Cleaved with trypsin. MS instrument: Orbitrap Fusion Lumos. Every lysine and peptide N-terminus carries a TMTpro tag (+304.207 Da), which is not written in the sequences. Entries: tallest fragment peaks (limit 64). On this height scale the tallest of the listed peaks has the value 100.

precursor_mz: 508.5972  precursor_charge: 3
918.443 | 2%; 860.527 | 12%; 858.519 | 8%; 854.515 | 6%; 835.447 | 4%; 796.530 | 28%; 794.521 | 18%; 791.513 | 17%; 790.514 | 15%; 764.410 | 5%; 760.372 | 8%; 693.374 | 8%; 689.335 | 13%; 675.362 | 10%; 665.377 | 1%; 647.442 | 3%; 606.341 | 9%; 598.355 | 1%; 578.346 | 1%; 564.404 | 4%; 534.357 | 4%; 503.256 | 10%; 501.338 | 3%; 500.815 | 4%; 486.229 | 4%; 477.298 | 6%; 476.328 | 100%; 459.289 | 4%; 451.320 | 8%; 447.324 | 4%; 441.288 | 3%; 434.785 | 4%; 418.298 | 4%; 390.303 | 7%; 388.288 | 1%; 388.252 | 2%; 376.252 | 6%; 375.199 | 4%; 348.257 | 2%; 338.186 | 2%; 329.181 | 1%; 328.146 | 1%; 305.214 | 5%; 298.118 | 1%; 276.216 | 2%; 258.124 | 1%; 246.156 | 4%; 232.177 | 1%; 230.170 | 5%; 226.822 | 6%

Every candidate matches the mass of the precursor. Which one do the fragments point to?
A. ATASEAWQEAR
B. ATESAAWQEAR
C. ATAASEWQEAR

Result: B, ATESAAWQEAR.

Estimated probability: 0.99
Fragment assignments:
- 246.156: y2
- 305.214: whole tag
- 348.257: a1
- 375.199: y3
- 376.252: b1
- 459.289: b2-H2O
- 477.298: b2
- 486.229: y4-NH3
- 503.256: y4
- 578.346: a3
- 606.341: b3
- 665.377: a4
- 675.362: b4-H2O
- 689.335: y5
- 693.374: b4
- 760.372: y6
- 764.410: b5
- 835.447: b6
- 918.443: y8